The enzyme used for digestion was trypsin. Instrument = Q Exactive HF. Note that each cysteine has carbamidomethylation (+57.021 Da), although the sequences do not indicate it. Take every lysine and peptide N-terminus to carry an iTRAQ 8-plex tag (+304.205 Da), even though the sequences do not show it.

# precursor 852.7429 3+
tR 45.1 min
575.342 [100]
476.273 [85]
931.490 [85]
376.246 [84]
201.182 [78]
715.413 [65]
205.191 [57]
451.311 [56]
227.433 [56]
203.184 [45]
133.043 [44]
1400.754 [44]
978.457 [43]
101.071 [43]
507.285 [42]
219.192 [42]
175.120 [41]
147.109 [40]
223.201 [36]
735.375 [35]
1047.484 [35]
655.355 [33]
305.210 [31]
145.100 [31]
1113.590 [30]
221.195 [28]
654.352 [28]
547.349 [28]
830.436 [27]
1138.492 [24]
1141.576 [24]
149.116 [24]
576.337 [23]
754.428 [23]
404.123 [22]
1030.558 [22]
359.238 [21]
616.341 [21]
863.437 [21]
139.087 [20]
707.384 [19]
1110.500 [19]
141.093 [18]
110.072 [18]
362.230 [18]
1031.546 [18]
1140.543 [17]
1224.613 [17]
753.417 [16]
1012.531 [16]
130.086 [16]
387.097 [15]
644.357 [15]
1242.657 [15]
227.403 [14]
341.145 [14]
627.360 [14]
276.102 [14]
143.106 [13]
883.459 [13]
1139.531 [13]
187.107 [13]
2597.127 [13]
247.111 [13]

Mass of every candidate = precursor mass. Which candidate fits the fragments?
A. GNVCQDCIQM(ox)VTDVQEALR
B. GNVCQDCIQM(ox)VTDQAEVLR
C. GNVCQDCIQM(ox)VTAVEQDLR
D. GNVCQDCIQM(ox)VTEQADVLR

A, namely GNVCQDCIQM(ox)VTDVQEALR.

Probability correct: 99%
Assigned peaks: y1+ at 175.12, y3+ at 359.24, y5+ at 616.34, y6+ at 715.41, y7+ at 830.44, y8+ at 931.49, y9+ at 1030.56, b1+ at 362.23, b2+ at 476.27, b3+ at 575.34, b4+ at 735.38, b5+ at 863.44, b6+ at 978.46, b7+ at 1138.49, y9-H2O+ at 1012.53, y10-CH4SO+ at 1113.59, a3+ at 547.35, a4+ at 707.38, a7+ at 1110.50, int(CQD) at 404.12, Q immonium at 101.07, C(cam) immonium at 133.04, whole tag at 305.21